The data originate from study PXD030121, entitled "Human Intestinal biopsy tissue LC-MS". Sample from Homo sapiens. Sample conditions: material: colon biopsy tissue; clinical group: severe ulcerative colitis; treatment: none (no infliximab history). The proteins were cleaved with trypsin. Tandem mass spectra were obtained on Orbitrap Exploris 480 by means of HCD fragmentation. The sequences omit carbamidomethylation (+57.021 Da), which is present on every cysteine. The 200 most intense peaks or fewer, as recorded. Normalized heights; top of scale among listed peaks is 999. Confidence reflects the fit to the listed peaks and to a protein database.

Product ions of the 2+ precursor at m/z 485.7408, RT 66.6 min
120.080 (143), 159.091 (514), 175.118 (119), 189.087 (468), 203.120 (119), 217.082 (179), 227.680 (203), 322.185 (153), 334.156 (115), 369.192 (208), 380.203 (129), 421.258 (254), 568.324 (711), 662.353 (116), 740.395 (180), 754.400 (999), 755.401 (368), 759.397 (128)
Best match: SEWFVFR (confidence 99%)
Modified residues: none; Formula: C48H63N11O11; Theoretical neutral mass: 969.4709 Da; Bond coverage: 5 of 6; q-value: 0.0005; Protein match: Serine/threonine-protein kinase Sgk3 (SGK3, Q96BR1); Neutral mass: 969.467 Da
Marked peaks: 175.118 (y1); 322.185 (y2); 421.258 (y3); 568.324 (y4); 754.400 (y5); 217.082 (b2); 369.192 (y5-NH3++); 189.087 (a2); 334.156 (internal WF); 120.080 (imm. F); 159.091 (imm. W); 755.401 (y5 isotope)